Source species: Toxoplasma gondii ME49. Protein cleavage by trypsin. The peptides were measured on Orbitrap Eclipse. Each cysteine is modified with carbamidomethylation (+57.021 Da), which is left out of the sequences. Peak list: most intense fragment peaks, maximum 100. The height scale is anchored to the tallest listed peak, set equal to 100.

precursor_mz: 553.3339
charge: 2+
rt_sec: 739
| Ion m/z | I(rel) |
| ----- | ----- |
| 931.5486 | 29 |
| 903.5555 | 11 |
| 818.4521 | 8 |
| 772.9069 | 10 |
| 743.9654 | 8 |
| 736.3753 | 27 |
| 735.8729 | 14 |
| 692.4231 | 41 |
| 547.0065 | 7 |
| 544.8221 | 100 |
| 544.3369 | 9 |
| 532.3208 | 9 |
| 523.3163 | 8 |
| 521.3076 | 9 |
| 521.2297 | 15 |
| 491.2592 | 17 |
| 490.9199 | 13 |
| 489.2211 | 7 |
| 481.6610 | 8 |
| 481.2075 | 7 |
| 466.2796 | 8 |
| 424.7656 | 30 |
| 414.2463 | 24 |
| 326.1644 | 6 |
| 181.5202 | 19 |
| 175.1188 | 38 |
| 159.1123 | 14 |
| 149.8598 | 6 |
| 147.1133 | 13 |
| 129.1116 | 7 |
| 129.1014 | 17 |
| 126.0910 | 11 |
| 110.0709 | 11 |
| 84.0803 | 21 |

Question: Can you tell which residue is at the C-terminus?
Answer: R, that is, arginine.

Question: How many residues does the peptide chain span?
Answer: The peptide is 9 residues long.

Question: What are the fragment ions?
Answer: y1 +R 175.1188; y6 692.4231; y7^2 +R 424.7656; b3 +KER 414.2463; b7 818.4521; b8 +L 931.5486; b8^2 466.2796; a8 903.5555; prec-18^2 544.3369; prec-17^2 544.8221; immonium K-17 84.0803; immonium H 110.0709

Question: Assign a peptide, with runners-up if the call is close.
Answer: KERPHGILR
Assignment confidence: 95%

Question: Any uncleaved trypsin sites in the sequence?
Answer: 1, C-terminal to K1.

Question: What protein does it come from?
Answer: Transmembrane protein (TGME49_258870, S8F787), residues 746 to 754.